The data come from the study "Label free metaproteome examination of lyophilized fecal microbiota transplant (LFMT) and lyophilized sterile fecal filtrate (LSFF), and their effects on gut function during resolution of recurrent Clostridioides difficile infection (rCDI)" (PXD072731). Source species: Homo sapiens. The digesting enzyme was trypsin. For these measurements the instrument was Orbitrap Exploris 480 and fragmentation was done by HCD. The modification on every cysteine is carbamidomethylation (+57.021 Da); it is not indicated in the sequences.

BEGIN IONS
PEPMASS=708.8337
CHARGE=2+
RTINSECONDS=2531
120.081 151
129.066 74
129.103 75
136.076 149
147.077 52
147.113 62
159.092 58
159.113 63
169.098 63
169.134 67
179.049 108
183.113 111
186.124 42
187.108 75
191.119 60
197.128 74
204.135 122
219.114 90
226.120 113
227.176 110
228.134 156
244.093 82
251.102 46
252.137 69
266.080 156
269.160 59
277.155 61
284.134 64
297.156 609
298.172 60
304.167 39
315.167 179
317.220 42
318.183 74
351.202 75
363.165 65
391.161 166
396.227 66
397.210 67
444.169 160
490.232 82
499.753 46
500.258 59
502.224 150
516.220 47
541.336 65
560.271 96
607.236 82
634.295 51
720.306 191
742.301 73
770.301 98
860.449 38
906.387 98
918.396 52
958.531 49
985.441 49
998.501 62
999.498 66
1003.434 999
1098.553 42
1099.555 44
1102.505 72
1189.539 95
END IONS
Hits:
#1 GAVSVPWCYYSK (prob. 0.99)
Mods: only the fixed ones; Formula: C66H93N15O18S; Calculated mass: 1415.6544 Da; Precursor error: -1.1 ppm; Explained intensity: 59%; Bond coverage: 9 of 11; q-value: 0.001; Precursor neutral mass: 1415.653 Da; Peptide ends: one end was not made by the enzyme; Stretches of unproven order: G1-A2, Y10-S11
Ion assignments: y(7) at 1003.434; b(4)-H2O at 297.156; y(5) at 720.306; b(4) at 315.167; PWC internal at 444.169; b(3) at 228.134; y(7)²⁺ at 502.224; imm. Y at 136.076; y(6) at 906.387; PWCYY internal at 770.301; y(4) at 560.271; y(9) at 1189.539; PWCY internal at 607.236; y(1)-H2O at 129.103; VS internal at 187.108; VP internal at 197.128; b(2) at 129.066; y(8) at 1102.505; y(3) at 397.210; VP-CO internal at 169.134; b(5)-H2O at 396.227; VS-H2O internal at 169.098; VS-CO internal at 159.113; y(1) at 147.113; imm. W at 159.092; y(7)-H2O at 985.441; YS internal at 251.102